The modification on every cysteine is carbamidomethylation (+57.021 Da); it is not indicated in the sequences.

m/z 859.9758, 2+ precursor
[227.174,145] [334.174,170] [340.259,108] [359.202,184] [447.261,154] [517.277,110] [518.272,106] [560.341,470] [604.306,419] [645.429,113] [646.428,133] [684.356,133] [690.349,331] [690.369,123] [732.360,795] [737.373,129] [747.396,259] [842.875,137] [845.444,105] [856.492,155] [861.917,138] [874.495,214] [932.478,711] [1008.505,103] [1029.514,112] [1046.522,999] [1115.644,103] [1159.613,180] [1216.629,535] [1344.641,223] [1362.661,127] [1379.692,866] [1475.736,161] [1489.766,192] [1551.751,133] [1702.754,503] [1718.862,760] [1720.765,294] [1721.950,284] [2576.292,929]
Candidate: LLIYGINSLQSGTPSR (high, 99%)
Formula: C76H127N21O24
Monoisotopic mass: 1717.9363 Da
Bond coverage: 11 of 15
From protein: Ig-like domain-containing protein (A0A8C1LYL0)
Protein positions: 64-79
Precursor neutral mass: 1717.937 Da
Fragment matches: 227.174 b2; 334.174 internal-IYG; 340.259 b3; 359.202 y3; 447.261 internal-LIYG; 517.277 y5; 560.341 b5; 604.306 y6; 690.349 y13++; 732.360 y7; 845.444 y8; 856.492 b8-H2O; 874.495 b8; 932.478 y9; 1029.514 y10-NH3; 1046.522 y10; 1115.644 b10; 1159.613 y11; 1216.629 y12; 1362.661 y13-NH3; 1379.692 y13; 1475.736 y14-NH3

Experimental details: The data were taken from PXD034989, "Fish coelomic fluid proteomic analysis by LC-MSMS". The protein sample was treated with trypsin for digestion. Instrument: timsTOF Pro.